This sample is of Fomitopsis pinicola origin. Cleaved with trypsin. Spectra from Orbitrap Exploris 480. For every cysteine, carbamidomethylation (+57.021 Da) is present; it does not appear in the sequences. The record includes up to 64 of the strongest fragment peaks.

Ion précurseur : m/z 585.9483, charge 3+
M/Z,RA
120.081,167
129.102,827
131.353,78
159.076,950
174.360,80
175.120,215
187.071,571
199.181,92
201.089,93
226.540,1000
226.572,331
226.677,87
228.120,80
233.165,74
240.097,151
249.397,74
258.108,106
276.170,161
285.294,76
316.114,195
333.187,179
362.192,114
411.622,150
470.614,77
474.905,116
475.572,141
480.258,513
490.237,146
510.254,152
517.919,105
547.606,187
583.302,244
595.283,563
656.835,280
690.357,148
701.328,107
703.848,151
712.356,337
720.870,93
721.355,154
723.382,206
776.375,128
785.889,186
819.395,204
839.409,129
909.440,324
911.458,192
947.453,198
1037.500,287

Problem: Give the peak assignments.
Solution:
| m/z | ion |
|---|---|
| 159.076 | a(2) |
| 187.071 | b(2) |
| 595.283 | y(5) |
| 480.258 | y(4) |
| 712.356 | y(12)-NH3++ |
| 909.440 | y(8) |
| 1037.500 | y(9) |
| 656.835 | y(11)++ |
| 583.302 | y(10)++ |
| 175.120 | y(1) |
| 723.382 | y(6) |
| 316.114 | b(3) |
| 547.606 | y(14)+++ |
| 333.187 | y(3) |
| 120.081 | imm F |
| 276.170 | internal-FK |
| 510.254 | y(9)-H2O++ |
| 240.097 | internal-EQ-H2O |
| 776.375 | y(13)-H2O++ |
| 362.192 | y(6)++ |
| 701.328 | b(6)-H2O |
| 258.108 | internal-EQ |
| 201.089 | internal-AE |
| 720.870 | y(12)++ |

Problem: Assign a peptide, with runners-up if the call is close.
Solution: DAEQFKQADKDFSAR
ID confidence: secure